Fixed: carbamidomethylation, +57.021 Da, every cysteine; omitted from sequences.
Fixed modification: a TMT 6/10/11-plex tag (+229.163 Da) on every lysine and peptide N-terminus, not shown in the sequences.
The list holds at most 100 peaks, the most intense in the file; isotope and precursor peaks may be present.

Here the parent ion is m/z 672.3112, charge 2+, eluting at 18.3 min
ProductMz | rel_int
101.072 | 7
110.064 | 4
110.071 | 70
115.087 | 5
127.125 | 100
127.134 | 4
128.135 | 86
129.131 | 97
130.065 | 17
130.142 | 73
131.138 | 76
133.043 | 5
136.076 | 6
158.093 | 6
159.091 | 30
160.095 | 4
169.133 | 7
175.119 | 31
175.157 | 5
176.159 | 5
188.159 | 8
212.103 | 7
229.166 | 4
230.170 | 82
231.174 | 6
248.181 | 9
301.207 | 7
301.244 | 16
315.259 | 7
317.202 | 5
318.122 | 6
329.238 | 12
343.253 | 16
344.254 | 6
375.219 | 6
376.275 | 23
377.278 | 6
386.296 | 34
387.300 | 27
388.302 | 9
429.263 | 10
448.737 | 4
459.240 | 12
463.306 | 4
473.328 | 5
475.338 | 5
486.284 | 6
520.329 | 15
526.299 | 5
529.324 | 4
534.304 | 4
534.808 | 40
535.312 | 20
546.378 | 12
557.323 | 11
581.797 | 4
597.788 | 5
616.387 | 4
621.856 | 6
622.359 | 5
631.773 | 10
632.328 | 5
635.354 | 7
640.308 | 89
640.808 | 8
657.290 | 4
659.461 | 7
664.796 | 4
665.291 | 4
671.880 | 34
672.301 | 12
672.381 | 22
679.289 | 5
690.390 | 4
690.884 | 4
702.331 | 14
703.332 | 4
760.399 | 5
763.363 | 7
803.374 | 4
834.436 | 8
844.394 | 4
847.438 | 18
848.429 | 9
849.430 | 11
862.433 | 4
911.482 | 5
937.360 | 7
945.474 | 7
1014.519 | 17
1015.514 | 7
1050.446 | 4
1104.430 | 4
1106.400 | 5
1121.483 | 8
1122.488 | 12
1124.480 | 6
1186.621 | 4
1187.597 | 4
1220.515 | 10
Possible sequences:
#1 ICEMVM(+15.99)CR (0.90)
Modified residues: oxidation on M6
Elemental formula: C50[13C]4H95N14[15N]O16S4
Mass error: +0.7 ppm
Intensity explained: 48%
Cleavages seen: 5 of 7
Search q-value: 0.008
Source protein: aldose reductase (LOC418170, E1BVD1)
Residues: 296-303
Protein's organism: Gallus gallus
Neutral mass: 1342.608 Da
Order taken from the database: C2-E3, M6-C7
Ion assignments: {"175.119": "y1+", "343.253": "b1+", "632.328": "b3+", "763.363": "b4+", "862.433": "b5+", "158.093": "y1-NH3+", "318.122": "y2-NH3+", "945.474": "b6-CH4SO+", "315.259": "a1+", "834.436": "a5+", "640.308": "precursor-CH4SO++", "133.043": "immonium C(cam)", "230.170": "tag ion", "127.125": "tag reporter", "127.134": "tag reporter", "128.135": "tag reporter", "129.131": "tag reporter", "130.142": "tag reporter", "131.138": "tag reporter", "231.174": "tag ion 13C", "344.254": "b1+ 13C", "640.808": "precursor-CH4SO++ 13C"}

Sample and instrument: Origin (species): Gallus gallus. Sample details: strain: specific-pathogen-free chicken; material: bursa of Fabricius; fraction: 5. Digestion protease: trypsin. The peptide ions were fragmented by HCD; the mass spectrometer was Q Exactive Plus.